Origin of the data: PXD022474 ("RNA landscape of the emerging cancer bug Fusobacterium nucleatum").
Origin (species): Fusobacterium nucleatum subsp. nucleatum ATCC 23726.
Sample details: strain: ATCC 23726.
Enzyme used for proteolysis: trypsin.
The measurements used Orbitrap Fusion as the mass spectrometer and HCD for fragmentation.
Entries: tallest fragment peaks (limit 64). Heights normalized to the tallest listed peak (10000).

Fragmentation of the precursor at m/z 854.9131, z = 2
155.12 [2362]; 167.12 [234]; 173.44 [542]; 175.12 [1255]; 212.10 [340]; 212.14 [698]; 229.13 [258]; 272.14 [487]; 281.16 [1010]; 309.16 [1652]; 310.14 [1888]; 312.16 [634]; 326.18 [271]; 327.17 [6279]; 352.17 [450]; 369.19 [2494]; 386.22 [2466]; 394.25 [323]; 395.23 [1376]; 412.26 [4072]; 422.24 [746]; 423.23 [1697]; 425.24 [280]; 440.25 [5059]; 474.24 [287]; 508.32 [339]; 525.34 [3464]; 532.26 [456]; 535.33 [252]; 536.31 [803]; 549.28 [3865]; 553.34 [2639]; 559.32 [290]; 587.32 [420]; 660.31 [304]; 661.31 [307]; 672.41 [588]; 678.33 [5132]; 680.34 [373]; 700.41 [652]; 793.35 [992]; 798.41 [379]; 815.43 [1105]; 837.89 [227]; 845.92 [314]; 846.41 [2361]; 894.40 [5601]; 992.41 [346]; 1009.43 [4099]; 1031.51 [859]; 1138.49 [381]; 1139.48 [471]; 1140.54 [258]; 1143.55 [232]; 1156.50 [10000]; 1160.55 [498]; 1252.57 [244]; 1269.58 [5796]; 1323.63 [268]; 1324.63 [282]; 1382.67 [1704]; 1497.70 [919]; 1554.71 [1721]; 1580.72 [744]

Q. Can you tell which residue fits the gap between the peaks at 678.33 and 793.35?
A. The peaks are 115.02 apart, matching aspartate (D) with residue mass 115.03.

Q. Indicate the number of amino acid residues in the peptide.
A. Peptide length = 14 residues.

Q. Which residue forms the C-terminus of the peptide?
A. Arginine, i.e. R.

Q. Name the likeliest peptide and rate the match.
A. {"(+26)-KGDIIFDTDEYPNR": "highly likely, 90%"}

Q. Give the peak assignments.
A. 175.12 [y1] | 386.22 [y3] | 549.28 [y4] | 678.33 [y5] | 793.35 [y6] | 894.40 [y7] | 1009.43 [y8] | 1156.50 [y9] | 1269.58 [y10] | 1382.67 [y11] | 1497.70 [y12] | 1554.71 [y13] | 155.12 [b1] | 212.14 [b2] | 327.17 [b3] | 440.25 [b4] | 553.34 [b5] | 700.41 [b6] | 815.43 [b7] | 1031.51 [b9] | 1160.55 [b10] | 1323.63 [b11] | 272.14 [y2-NH3] | 369.19 [y3-NH3] | 532.26 [y4-NH3] | 660.31 [y5-H2O] | 992.41 [y8-NH3] | 1138.49 [y9-H2O] | 1139.48 [y9-NH3] | 309.16 [b3-H2O] | 310.14 [b3-NH3] | 422.24 [b4-H2O] | 423.23 [b4-NH3] | 535.33 [b5-H2O] | 536.31 [b5-NH3] | 798.41 [b7-NH3] | 412.26 [a4] | 525.34 [a5] | 672.41 [a6] | 845.92 [prec-H2O^2] | 846.41 [prec-NH3^2] | 212.10 [int. PN] | 1324.63 [b11 M+1]

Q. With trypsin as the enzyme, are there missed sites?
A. Uncut after K1; total 1.

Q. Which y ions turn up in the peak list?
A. y1, y3, y4, y5, y6, y7, y8, y9, y10, y11, y12 and y13.

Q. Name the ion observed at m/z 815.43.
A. The peak at m/z 815.43 comes from b7, that is, the first 7 residues (KGDIIFD), charge 1+.

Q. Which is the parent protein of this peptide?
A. Acetyl-CoA C-acetyltransferase (atoB, D5RE94), residues 209 to 222.